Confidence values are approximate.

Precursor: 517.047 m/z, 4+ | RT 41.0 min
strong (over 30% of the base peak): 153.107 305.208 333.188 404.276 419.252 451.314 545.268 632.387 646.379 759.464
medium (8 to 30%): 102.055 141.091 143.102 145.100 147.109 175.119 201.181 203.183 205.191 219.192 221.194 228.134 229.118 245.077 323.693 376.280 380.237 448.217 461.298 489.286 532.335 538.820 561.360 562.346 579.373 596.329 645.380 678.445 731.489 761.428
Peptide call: [iTRAQ8plex]-VIDELDVK[iTRAQ8plex]PDGTR
Probability correct: 99%
Mods: an iTRAQ 8-plex tag on the N-terminus and an iTRAQ 8-plex tag on K8 | Elemental formula: C76[13C]14H153N23[15N]2O29 | Theoretical neutral mass: 2064.1676 Da | Share of listed intensity explained: 35% | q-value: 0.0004 | Neutral mass: 2064.159 Da
Assigned peaks:
m/z 102.055: imm. E
m/z 175.119: y1
m/z 333.188: y3
m/z 376.280: a1
m/z 404.276: b1
m/z 448.217: y4
m/z 489.286: y6(2+)
m/z 538.820: y7(2+)
m/z 545.268: y5
m/z 596.329: y8(2+)
m/z 632.387: b3
m/z 761.428: b4

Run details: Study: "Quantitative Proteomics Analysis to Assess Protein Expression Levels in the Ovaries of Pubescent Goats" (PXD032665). In terms of species, the sample is from Capra hircus. enzyme=trypsin. These spectra were measured on Q Exactive HF.